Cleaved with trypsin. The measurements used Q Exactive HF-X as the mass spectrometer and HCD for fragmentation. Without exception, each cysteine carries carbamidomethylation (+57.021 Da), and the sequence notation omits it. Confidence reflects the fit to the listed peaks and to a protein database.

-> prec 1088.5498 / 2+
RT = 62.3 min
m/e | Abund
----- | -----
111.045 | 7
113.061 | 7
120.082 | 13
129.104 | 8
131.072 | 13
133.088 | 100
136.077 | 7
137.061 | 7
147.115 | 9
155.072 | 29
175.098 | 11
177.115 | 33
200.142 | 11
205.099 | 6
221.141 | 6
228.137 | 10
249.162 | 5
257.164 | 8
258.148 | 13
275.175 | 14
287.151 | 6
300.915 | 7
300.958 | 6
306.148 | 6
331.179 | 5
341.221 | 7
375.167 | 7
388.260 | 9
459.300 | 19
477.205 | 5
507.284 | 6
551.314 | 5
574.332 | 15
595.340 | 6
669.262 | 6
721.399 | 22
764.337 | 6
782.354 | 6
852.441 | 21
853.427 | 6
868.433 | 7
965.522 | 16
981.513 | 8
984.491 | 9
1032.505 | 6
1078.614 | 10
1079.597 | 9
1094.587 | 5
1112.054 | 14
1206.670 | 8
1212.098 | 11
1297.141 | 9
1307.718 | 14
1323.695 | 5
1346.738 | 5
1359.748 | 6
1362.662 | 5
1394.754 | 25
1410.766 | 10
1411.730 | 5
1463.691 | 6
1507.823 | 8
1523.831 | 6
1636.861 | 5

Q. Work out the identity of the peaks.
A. 147.115 [y1 +K], 275.175 [y2 +Q], 388.260 [y3 +I], 459.300 [y4 +A], 574.332 [y5 +D], 721.399 [y6 +F], 852.441 [y7 +M], 965.522 [y8 +L], 1078.614 [y9 +L], 1206.670 [y10 +Q], 1307.718 [y11 +T], 1394.754 [y12 +S], 1507.823 [y13 +L], 1636.861 [y14 +E], 205.099 [b2 +GF], 306.148 [b3 +T], 669.262 [b6 +SM(+15.99)E], 782.354 [b7 +L], 129.104 [y1-H2O], 257.164 [y2-H2O], 258.148 [y2-NH3], 375.167 [b4-H2O], 764.337 [b7-H2O], 477.205 [int. SM(+15.99)EL], 120.082 [F immonium]

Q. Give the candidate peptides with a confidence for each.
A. GFTSM(+15.99)ELSTQLLMFDAIQK
Probability correct: 0.99